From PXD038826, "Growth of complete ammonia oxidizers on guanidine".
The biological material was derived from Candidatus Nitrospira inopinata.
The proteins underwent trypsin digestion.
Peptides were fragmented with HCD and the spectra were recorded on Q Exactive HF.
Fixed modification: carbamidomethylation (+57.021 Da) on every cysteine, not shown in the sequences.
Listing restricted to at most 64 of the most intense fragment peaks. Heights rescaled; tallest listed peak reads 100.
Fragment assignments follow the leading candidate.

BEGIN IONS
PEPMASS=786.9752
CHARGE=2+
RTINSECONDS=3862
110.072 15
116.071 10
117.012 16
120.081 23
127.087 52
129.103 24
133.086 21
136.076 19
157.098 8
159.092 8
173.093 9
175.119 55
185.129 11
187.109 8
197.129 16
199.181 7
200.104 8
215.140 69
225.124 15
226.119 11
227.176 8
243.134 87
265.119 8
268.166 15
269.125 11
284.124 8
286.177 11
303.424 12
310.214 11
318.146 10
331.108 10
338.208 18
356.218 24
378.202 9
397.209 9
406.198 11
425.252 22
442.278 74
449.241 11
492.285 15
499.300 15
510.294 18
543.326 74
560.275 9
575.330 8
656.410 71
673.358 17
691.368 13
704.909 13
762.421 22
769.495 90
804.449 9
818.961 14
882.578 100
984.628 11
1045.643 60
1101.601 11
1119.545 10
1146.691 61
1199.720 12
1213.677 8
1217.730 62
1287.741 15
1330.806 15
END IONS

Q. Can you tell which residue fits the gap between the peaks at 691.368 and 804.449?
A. Difference 113.081, in line with leucine or isoleucine (L/I) (residue mass 113.084).

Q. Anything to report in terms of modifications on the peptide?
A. No, there is none to report.

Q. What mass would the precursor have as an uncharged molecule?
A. 1571.936 Da, i.e. (m/z − 1.00728) × 2.

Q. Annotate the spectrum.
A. y1 +R 175.119, y4 +PGL 442.278, y5 +T 543.326, y6 +L 656.410, y7 +L 769.495, y8 +I 882.578, y9 +Y 1045.643, y10 +T 1146.691, y11 +A 1217.730, y12 +I 1330.806, b2 +EL 243.134, b3 +I 356.218, b6 +ATY 691.368, b7 +I 804.449, y4-NH3 425.252, y11-H2O 1199.720, b2-H2O 225.124, b3-H2O 338.208, b5-H2O 510.294, b6-H2O 673.358, a2 215.140, int. AT 173.093, int. IA 185.129, int. LI-CO 199.181, int. LI 227.176, int. TY 265.119, int. PGL 268.166, int. IAT 286.177, int. TYI 378.202, int. IATY 449.241, imm(Y) 136.076

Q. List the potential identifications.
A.
1. ELIATYILLTPGLR	99%